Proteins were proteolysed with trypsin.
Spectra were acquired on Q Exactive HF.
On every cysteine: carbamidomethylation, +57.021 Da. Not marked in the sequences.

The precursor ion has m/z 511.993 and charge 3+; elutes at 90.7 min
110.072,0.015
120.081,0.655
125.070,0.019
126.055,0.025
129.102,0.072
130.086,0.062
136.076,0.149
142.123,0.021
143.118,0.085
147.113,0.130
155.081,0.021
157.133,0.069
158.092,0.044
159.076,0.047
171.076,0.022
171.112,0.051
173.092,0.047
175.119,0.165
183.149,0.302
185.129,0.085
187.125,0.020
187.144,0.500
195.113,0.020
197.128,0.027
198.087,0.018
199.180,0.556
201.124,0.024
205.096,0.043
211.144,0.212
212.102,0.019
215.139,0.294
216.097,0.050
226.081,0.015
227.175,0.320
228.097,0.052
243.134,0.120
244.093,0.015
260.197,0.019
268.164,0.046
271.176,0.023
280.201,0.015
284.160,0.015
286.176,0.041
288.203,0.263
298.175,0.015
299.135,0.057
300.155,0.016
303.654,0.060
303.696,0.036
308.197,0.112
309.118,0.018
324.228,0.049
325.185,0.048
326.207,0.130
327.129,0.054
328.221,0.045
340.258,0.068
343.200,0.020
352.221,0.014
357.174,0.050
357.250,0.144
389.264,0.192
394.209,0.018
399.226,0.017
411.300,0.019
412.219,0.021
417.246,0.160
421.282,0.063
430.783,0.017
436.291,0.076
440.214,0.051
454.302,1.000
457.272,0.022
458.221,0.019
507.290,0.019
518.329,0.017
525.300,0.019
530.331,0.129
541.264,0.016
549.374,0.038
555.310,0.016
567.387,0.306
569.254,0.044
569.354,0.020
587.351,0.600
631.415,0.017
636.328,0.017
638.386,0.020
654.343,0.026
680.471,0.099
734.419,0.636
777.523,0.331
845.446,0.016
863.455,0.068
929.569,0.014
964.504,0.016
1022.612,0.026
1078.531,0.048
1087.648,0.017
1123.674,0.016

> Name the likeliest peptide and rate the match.
LILATGSTPILPPIK
Confidence: very strong
Lower-ranked matches: nothing close

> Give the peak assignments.
y1 at 147.113 | y2 at 260.197 | y3 at 357.250 | y4 at 454.302 | y5 at 567.387 | y6 at 680.471 | y7 at 777.523 | y7^2 at 389.264 | y11 at 1123.674 | b2 at 227.175 | b3 at 340.258 | b4 at 411.300 | y1-18 at 129.102 | y1-17 at 130.086 | y4-18 at 436.291 | y8-18^2 at 430.783 | b7-18 at 638.386 | a2 at 199.180 | LAT-18 internal at 268.164 | LAT internal at 286.176 | LPP internal at 308.197 | PIL internal at 324.228 | LATG internal at 343.200 | STPI internal at 399.226 | PILP internal at 421.282 | PILPPI internal at 631.415
Probable co-eluting peptide: TILENTEFGLELR, 3+, precursor 512.28. Ions: y1 at 175.119 | b2 at 215.139 | y2 at 288.203 | b3 at 328.221 | y3 at 417.246 | y4 at 530.331 | y5 at 587.351 | y6 at 734.419 | y8 at 964.504